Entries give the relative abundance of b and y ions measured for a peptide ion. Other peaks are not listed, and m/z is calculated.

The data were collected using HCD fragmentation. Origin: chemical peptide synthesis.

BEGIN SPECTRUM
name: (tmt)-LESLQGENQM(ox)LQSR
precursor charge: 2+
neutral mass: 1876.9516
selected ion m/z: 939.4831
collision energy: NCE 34
idx;Product m/z;rel. int.;label
1;175.119;410;y1
2;262.151;200;y2
3;343.254;889;b1
4;390.210;200;y3
5;472.297;999;b2
6;503.294;230;y4
7;559.329;629;b3
8;650.329;40;y5
9;672.413;529;b4
10;778.388;20;y6
11;800.472;659;b5
12;857.493;160;b6
13;892.431;140;y7
14;986.536;340;b7
15;1021.473;20;y8
16;1078.495;100;y9
17;1100.578;150;b8
18;1206.553;50;y10
19;1228.637;110;b9
20;1319.637;20;y11
21;1375.672;30;b10
22;1406.669;30;y12
23;1535.712;20;y13
END SPECTRUM

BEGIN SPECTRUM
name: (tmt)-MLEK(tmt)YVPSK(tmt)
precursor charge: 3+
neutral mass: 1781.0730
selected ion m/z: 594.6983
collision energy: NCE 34
idx;Product m/z;rel. int.;label
1;280.684;30;y3^2+
2;361.211;90;b1
3;376.276;80;y1
4;463.308;40;y2
5;474.295;40;b2
6;480.801;140;b4^2+
7;560.361;929;y3
8;562.333;589;b5^2+
9;590.379;150;y6^2+
10;603.337;80;b3
11;611.867;999;b6^2+
12;654.900;70;y7^2+
13;659.429;80;y4
14;703.910;30;b8^2+
15;711.442;120;y8^2+
16;822.492;50;y5
17;1123.659;20;b5
18;1222.727;30;b6
END SPECTRUM

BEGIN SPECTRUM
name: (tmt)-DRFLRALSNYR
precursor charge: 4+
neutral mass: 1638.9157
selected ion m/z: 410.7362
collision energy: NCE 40
idx;Product m/z;rel. int.;label
1;175.119;984;y1
2;251.153;454;b2^2+
3;306.522;303;b5^3+
4;324.687;182;b3^2+
5;330.201;76;b6^3+
6;338.182;530;y2
7;345.197;500;b1
8;367.896;45;b7^3+
9;381.229;257;b4^2+
10;396.907;106;b8^3+
11;432.583;318;y10^3+
12;434.921;303;b9^3+
13;440.243;76;y7^2+
14;452.225;409;y3
15;459.280;151;b5^2+
16;494.798;61;b6^2+
17;496.785;227;y8^2+
18;501.298;45;b2
19;539.257;999;y4
20;570.320;288;y9^2+
21;594.856;106;b8^2+
22;651.878;151;b9^2+
23;652.341;242;y5
24;723.378;212;y6
25;761.451;45;b4
END SPECTRUM